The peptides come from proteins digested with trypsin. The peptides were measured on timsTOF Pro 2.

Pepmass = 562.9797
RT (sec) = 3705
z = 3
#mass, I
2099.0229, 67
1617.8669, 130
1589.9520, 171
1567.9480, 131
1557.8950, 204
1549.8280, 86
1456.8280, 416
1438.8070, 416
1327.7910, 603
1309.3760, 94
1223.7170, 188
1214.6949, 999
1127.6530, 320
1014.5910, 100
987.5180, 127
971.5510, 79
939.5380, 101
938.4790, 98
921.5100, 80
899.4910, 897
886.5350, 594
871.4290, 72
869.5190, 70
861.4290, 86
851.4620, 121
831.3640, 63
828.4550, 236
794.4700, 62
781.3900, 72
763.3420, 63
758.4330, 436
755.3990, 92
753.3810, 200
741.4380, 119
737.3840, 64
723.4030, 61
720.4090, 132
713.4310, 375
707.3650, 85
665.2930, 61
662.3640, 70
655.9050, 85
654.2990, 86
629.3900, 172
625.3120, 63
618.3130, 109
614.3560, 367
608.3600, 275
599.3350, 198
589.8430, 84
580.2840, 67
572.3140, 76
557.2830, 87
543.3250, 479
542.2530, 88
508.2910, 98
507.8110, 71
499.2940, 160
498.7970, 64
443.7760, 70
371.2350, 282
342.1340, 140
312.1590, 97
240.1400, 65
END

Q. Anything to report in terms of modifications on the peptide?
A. No, there is none to report.

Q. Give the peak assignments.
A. 342.1340 is b3-H2O, 371.2350 is y3-NH3, 443.7760 is y7++, 498.7970 is y8-H2O++, 499.2940 is y8-NH3++, 542.2530 is b5-H2O, 599.3350 is y10-NH3++, 629.3900 is y5, 720.4090 is y12-NH3++, 758.4330 is y6, 869.5190 is y7-NH3, 886.5350 is y7, 1014.5910 is y8, 1214.6949 is y10, 1327.7910 is y11, 1438.8070 is y12-H2O, 1456.8280 is y12, 1557.8950 is y13

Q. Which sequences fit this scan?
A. ETELSLQKEQLQLK (99%)

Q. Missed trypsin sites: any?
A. Cleavage did not occur after K8; the total is 1.

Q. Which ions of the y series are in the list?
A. y5, y6, y7, y8, y10, y11, y12 and y13.

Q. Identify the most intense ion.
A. Ion: y10. m/z: 1214.6949. Corresponds to the last 10 residues (SLQKEQLQLK), charge 1+.